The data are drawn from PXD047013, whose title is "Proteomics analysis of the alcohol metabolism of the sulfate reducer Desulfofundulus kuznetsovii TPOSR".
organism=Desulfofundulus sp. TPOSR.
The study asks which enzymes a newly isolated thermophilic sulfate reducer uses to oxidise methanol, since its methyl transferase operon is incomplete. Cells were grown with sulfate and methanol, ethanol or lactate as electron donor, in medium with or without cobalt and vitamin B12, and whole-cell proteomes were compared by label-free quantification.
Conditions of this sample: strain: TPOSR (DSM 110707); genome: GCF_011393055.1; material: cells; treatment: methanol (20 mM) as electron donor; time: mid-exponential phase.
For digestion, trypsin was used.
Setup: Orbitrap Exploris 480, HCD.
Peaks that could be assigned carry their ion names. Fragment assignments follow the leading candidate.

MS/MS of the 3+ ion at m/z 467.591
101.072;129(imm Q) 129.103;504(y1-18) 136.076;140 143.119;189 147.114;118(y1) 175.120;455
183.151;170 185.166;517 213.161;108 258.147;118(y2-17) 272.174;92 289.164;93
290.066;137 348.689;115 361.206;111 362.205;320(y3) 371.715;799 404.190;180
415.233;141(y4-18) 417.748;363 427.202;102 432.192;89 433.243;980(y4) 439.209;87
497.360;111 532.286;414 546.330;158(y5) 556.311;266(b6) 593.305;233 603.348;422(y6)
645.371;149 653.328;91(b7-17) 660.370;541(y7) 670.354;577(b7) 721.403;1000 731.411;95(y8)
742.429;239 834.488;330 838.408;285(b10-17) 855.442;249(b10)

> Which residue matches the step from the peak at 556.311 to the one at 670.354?
The separation is 114.043, consistent with asparagine (N) at residue mass 114.043.

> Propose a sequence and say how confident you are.
1. GGIKEANAGGIASQK (prob. 0.99)